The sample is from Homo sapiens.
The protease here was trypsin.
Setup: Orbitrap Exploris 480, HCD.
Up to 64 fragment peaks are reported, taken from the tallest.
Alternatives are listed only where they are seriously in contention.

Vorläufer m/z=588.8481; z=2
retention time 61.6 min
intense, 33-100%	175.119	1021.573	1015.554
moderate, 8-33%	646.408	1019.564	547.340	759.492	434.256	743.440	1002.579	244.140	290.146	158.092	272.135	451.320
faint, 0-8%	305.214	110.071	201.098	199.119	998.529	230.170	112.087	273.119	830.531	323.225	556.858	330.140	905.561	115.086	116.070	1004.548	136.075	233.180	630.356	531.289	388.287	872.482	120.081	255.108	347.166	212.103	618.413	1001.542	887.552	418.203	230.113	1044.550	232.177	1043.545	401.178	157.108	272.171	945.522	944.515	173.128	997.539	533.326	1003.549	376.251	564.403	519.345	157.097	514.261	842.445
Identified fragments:
y1 175.119
y2 290.146
y3 347.166
y4 418.203
y5 531.289
y6 630.356
y7 743.440
b1 434.256
b2 547.340
b3 646.408
b4 759.492
b5 830.531
b6 887.552
b7 1002.579
y1-18 157.108
y1-17 158.092
y2-18 272.135
y2-17 273.119
y3-17 330.140
y4-17 401.178
y5-17 514.261
a2 519.345
a3 618.413
imm(R-17) 112.087
tag ion 305.214
Suggested sequence: (+304.21)-ELVLAGN(+0.98)R
P(correct): 99%
Other candidates: n/a
PTMs: a TMTpro tag on the N-terminus and deamidation on N7
Precursor error: -1.6 ppm
Matched intensity: 53%
Bond coverage: 7 of 7
Protein match: Insulin-like growth factor-binding protein complex acid labile subunit (IGFALS, P35858)